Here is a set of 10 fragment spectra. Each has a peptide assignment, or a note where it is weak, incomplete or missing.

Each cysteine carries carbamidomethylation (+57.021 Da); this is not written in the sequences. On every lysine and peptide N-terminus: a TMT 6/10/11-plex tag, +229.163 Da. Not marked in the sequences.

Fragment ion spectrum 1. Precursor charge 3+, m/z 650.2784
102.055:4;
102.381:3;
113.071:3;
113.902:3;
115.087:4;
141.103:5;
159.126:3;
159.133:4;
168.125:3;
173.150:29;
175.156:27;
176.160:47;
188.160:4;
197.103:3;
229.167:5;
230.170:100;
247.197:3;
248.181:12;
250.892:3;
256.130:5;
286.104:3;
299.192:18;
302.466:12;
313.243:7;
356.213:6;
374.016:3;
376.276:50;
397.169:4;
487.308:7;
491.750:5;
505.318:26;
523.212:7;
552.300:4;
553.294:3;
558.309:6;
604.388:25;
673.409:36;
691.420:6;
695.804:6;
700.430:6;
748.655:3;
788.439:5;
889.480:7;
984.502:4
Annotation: 230.17: tag ion; 376.28: y1; 673.41: y4-H3PO4; 505.32: y2; 604.39: y3; 889.48: y6-H3PO4; 487.31: y2-H2O; 523.21: b3-H3PO4; 356.21: b2-H3PO4; 788.44: y5-H3PO4; 102.06: imm(E); 397.17: b1
Likeliest peptide: S[+79.9663]GS[+79.9663]QGRTDS[+79.9663]VEK (prob. 0.55) or S[+79.9663]GS[+79.9663]QGRT[+79.9663]DSVEK (prob. 0.40)
The fragments leave the site open.

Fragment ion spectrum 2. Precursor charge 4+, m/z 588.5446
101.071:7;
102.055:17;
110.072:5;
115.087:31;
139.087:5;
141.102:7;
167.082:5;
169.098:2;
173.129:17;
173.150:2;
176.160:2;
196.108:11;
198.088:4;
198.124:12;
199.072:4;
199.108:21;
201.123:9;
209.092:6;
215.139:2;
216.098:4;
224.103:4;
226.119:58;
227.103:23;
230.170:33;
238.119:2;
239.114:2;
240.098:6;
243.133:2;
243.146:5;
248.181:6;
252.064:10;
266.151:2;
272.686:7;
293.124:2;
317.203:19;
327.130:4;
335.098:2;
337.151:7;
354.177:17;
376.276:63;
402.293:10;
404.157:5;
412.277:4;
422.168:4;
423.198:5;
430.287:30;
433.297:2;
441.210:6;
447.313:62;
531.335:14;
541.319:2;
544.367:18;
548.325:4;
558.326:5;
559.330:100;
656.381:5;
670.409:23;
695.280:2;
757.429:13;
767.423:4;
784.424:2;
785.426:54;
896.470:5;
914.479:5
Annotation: no ion series assigned
Likeliest peptide: not identified

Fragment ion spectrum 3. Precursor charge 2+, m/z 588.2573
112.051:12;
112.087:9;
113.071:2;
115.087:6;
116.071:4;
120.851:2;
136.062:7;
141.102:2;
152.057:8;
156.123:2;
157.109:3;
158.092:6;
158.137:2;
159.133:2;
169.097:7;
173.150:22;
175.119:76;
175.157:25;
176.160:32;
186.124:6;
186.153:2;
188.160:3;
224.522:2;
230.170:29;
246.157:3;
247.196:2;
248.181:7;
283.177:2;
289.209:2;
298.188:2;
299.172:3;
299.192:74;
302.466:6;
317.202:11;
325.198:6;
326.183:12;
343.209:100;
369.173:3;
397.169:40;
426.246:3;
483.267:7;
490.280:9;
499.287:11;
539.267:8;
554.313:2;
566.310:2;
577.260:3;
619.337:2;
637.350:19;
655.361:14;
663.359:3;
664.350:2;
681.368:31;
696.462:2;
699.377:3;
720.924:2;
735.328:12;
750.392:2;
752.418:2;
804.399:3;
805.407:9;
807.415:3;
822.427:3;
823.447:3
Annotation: 343.21: y3; 175.12: y1; 397.17: b1; 681.37: y7-H3PO4; 230.17: tag ion; 735.33: b5-H3PO4; 326.18: y3-NH3; 112.09: imm(R-NH3); 539.27: parent-H3PO4^2; 483.27: y5-H3PO4; 169.10: internal-PA; 325.20: y3-H2O; 158.09: y1-NH3; 426.25: y4-H3PO4; 577.26: b3-H2O; 246.16: y2; 369.17: a1; 157.11: y1-H2O; 141.10: internal-PA-CO; 554.31: b4-H3PO4
Likeliest peptide: S[+79.9663]PTGT[+79.9663]PAR (prob. 0.99)
Molecular formula: C40[13C]4H77N12[15N]O20P2
Calculated monoisotopic mass: 1174.4988 Da
Matched intensity: 51%
Bonds covered: 4 of 7
Order taken from the database: P2-T5

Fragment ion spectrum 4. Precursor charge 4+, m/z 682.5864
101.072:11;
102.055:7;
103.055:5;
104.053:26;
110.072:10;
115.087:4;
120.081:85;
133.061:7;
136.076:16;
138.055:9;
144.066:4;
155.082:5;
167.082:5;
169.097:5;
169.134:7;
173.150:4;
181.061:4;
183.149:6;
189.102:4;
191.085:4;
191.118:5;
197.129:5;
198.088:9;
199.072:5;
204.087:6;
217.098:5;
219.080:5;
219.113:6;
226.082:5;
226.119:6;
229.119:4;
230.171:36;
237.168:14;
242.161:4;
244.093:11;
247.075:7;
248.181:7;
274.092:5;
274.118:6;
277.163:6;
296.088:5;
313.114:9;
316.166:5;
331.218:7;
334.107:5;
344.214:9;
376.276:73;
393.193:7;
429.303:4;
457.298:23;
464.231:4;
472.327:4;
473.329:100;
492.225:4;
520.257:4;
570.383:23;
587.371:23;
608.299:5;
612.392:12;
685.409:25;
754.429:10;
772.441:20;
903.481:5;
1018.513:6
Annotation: no ion series assigned
Likeliest peptide: no confident match

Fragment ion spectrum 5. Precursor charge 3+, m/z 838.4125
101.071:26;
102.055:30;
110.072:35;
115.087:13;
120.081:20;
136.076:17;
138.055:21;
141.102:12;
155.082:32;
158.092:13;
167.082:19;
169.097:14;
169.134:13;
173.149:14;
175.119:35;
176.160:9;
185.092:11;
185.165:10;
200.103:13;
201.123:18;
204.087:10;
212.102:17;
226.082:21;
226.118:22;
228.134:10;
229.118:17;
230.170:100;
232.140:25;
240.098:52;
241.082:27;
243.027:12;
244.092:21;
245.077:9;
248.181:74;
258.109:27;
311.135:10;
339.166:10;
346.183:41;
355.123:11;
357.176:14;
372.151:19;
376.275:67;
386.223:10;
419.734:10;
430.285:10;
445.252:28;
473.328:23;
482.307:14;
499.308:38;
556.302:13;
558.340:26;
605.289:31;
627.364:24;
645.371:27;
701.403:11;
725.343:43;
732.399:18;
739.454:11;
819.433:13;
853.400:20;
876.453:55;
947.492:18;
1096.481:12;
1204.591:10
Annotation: no ion series assigned
Likeliest peptide: no reliable match

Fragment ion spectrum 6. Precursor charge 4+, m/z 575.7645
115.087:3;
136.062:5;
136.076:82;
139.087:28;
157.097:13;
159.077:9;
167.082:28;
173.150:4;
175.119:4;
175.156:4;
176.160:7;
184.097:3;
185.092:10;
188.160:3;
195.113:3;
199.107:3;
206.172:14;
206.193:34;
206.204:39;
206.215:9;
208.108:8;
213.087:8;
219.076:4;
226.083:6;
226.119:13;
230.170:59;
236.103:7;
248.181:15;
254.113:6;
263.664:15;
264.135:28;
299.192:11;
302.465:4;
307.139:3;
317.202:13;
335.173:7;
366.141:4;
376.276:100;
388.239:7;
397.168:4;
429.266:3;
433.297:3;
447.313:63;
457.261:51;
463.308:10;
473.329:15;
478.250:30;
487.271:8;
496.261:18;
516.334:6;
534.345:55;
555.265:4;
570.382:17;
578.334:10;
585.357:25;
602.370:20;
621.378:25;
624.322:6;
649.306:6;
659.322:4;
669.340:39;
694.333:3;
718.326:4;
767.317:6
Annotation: 376.28: y1; 136.08: imm(Y); 447.31: y2; 230.17: tag ion; 534.35: y3; 457.26: b3-H3PO4; 669.34: b5-H3PO4; 167.08: internal-PS-H2O; 621.38: y4; 157.10: internal-PS-CO; 317.20: b1; 185.09: internal-PS; 159.08: internal-SA; 213.09: internal-PD; 388.24: b2; 767.32: b5; 516.33: y3-H2O; 659.32: b10-H3PO4^2
Likeliest peptide: SAS[+79.9663]PDYNRTNS[+79.9663]PSSAK (prob. 0.90)
Molecular formula: C84[13C]8H150N24[15N]2O38P2
Calculated monoisotopic mass: 2299.0289 Da
Matched intensity: 55%
Bonds covered: 7 of 15
Order taken from the database: S3-D5, Y6-P12

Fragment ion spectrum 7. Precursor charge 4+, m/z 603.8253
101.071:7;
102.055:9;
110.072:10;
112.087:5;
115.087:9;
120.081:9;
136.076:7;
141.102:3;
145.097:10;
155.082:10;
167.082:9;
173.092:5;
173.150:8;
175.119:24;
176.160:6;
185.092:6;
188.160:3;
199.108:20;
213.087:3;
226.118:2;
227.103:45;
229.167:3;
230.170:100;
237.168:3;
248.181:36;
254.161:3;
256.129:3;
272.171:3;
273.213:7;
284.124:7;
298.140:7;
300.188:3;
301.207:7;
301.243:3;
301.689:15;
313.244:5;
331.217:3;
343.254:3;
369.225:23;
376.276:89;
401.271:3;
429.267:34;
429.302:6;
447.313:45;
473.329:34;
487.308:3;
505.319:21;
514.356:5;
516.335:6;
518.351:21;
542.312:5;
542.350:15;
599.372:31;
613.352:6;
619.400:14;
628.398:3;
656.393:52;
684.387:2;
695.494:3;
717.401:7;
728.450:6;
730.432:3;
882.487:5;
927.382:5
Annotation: no ion series assigned
Likeliest peptide: not identified

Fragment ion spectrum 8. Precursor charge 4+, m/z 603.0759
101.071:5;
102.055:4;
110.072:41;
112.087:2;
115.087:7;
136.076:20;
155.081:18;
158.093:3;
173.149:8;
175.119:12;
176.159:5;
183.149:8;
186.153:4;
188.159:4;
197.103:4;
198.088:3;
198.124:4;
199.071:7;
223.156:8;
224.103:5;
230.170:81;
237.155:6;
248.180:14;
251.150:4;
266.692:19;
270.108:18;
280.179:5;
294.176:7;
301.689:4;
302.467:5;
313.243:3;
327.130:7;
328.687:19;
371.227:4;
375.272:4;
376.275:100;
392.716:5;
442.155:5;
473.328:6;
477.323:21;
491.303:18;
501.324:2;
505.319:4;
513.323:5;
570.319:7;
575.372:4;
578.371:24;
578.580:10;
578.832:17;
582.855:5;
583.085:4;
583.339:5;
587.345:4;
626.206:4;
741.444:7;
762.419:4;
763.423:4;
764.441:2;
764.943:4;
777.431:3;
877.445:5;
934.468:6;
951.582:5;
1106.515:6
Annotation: 376.28: y1; 230.17: tag ion; 110.07: imm(H); 136.08: imm(Y); 328.69: b4-H3PO4^2; 491.30: y2; 578.83: parent-H3PO4^4 13C; 578.58: parent-H3PO4^4; 741.44: y4; 570.32: b3-NH3; 294.18: b3^2; 237.16: b2^2; 951.58: y6; 392.72: b5-H3PO4^2; 582.86: y8^2; 101.07: imm(Q); 587.35: b3; 371.23: y4^2; 764.44: y11^2; 112.09: imm(R-NH3)
Likeliest peptide: RSNS[+79.9663]QSYIGRPIHLDK (prob. 0.98)
Molecular formula: C96[13C]8H172N29[15N]2O32P
Calculated monoisotopic mass: 2408.2731 Da
Matched intensity: 55%
Bonds covered: 8 of 15
Order taken from the database: R1-S2, S4-Q5, S6-I8, G9-R10, P11-I12, H13-L14

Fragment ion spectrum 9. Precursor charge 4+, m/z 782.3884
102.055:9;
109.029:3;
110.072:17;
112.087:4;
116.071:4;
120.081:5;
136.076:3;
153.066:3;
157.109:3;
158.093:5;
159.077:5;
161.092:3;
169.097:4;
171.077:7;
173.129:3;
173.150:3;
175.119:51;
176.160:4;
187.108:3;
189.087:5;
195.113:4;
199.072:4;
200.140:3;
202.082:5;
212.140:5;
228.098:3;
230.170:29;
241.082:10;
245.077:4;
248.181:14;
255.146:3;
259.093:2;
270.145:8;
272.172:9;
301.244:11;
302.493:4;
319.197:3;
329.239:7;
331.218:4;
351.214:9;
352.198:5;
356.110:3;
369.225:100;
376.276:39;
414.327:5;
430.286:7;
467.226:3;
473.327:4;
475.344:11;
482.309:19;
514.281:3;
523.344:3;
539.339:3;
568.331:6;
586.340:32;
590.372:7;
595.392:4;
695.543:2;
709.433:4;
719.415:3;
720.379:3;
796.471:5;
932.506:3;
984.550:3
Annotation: no ion series assigned
Likeliest peptide: not identified

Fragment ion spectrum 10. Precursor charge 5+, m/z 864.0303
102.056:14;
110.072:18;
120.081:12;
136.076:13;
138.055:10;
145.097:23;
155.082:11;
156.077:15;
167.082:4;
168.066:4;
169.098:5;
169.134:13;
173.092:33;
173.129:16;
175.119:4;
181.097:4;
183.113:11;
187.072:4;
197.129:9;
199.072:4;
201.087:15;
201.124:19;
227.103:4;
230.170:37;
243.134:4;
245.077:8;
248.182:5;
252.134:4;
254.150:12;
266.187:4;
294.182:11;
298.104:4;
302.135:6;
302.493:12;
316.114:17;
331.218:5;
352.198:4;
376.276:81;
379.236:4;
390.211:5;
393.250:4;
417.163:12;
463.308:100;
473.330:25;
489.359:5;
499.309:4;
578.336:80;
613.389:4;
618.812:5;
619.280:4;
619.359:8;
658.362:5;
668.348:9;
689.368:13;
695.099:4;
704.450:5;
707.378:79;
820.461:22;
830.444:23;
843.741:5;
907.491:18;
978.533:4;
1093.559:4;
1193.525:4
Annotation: no ion series assigned
Likeliest peptide: none found

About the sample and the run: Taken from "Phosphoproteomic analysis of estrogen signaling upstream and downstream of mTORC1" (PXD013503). The sample was taken from Homo sapiens. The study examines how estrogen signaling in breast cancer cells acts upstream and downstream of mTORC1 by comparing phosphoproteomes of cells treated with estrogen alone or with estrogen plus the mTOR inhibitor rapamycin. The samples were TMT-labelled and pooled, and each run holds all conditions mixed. The instrument was Q Exactive.